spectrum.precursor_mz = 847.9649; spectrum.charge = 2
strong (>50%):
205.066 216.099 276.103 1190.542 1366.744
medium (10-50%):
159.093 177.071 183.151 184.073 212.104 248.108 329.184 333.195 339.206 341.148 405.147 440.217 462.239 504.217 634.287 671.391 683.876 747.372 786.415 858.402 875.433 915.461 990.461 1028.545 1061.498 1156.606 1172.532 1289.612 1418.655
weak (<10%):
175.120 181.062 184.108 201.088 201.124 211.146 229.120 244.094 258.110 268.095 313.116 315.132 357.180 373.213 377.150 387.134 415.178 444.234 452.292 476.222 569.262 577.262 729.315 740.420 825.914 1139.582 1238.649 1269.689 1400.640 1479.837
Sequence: SQLPLQIEDAARPEK (0.99)
PTMs: none
Calculated monoisotopic mass: 1693.8999 Da
Precursor mass error: +9.1 ppm
Matched intensity: 31%
Bond coverage: 9 of 14
Protein's organism: Bombyx mori
Residues whose order the peaks leave open: S1-Q2, A10-R12, P13-K15
Annotated peaks:
216.099: b2
1366.744: y12
683.876: y12++
1028.545: y9
915.461: y8
339.206: internal QLP
1156.606: y10
329.184: b3
671.391: y6
786.415: y7
740.420: y13++
1269.689: y11
373.213: y3
1479.837: y13
1139.582: y10-NH3
258.110: internal DAA
452.292: internal QLPL
Another precursor seems to contribute: M(+15.99)GAEVEADQLGDEWK (2+), giving b2 205.066, b3 276.103, y2 333.195, b4 405.147, y3 462.239, b5 504.217, y4 577.262, y5 634.287, y6 747.372, y7 875.433, y8 990.461, y9 1061.498, y10 1190.542, y11 1289.612, y12 1418.655

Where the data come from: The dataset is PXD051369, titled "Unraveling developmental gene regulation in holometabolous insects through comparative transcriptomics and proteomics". In terms of species, the sample is from Bombyx mori. Recorded for this sample: material: whole animal; time: egg, freshly laid (white); stage: egg. Digestion enzyme: trypsin. The peptide ions were fragmented by HCD; the mass spectrometer was Orbitrap Exploris 480.